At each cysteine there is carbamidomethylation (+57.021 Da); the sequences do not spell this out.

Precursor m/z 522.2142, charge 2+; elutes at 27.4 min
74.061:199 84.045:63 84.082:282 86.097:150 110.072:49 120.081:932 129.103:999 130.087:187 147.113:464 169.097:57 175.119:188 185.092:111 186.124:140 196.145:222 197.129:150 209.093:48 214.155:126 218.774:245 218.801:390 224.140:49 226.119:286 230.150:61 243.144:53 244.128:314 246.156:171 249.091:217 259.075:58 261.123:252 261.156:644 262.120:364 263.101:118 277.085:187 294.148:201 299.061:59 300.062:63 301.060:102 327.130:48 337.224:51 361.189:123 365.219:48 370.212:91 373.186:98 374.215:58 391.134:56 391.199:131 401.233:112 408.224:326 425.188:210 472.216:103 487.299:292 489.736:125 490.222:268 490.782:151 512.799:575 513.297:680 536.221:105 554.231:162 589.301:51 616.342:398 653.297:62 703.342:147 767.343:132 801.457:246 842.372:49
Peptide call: M(ox)ENVEMM(ox)K
Confidence: fairly confident
Close rivals: none in contention
Elemental formula: C40H70N10O16S3
Calculated monoisotopic mass: 1042.4133 Da
Error: +0.5 ppm
Share of listed intensity explained: 29%
Bonds covered: 6 of 7
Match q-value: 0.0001
Organism: Drosophila melanogaster
Precursor neutral mass: 1042.414 Da
Fragment matches: 129.103 -> y1-H2O, 147.113 -> y1, 84.082 -> imm K-NH3, 249.091 -> a2, 425.188 -> y3, 294.148 -> y2, 130.087 -> y1-NH3, 277.085 -> b2, 554.231 -> y4, 703.342 -> y6-CH4SO, 767.343 -> y6, 361.189 -> y3-CH4SO, 536.221 -> y4-H2O, 84.045 -> imm E-H2O, 653.297 -> y5, 230.150 -> y2-CH4SO, 259.075 -> b2-H2O, 589.301 -> y5-CH4SO, 327.130 -> b3-CH4SO

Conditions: Sampled organism(s): Drosophila melanogaster. Sample conditions: material: flight muscle. Protein digestion was performed with trypsin. The fragmentation method was HCD, and the measurements were made on Q Exactive HF.